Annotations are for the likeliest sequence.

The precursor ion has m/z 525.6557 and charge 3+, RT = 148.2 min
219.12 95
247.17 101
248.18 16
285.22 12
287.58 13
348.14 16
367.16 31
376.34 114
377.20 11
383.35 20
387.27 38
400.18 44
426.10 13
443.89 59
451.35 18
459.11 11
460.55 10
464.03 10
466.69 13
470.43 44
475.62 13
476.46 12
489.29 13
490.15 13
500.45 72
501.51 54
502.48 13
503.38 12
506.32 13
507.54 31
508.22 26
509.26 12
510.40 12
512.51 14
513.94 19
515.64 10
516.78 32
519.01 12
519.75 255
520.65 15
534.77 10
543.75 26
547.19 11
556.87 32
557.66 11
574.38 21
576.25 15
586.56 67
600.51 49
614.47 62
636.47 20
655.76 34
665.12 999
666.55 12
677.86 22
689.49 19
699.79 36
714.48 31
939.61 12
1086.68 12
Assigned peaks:
376.34 y1 +K(tmt)
387.27 y4^2 +HFI
500.45 y6^2 +LL
556.87 y7^2 +L
614.47 y8^2 +D
665.12 y9^2 +T
714.48 y10^2 +V
247.17 b2 +FV
470.43 b8^2
543.75 b9^2 +F
600.51 b10^2 +I
219.12 a2
519.75 p-H2O^3
377.20 y1 iso1
Match: FVTDLLLHFIK(tmt) 0.99
Modified residues: a TMT 6/10/11-plex tag on K11
Formula: C75[13C]4H124N15[15N]O17
Cleavages seen: 9 of 10
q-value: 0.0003
Protein match: PH-interacting protein (PHIP, Q8WWQ0)
Organism: Homo sapiens
Observed mass: 1573.945 Da

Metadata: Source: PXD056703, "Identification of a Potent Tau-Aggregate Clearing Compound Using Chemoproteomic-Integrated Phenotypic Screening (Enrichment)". Sample: Homo sapiens. The digest was prepared with trypsin. Instrument: Orbitrap Fusion Lumos, CID. Fragments were measured at unit resolution, so match them within 0.5 m/z.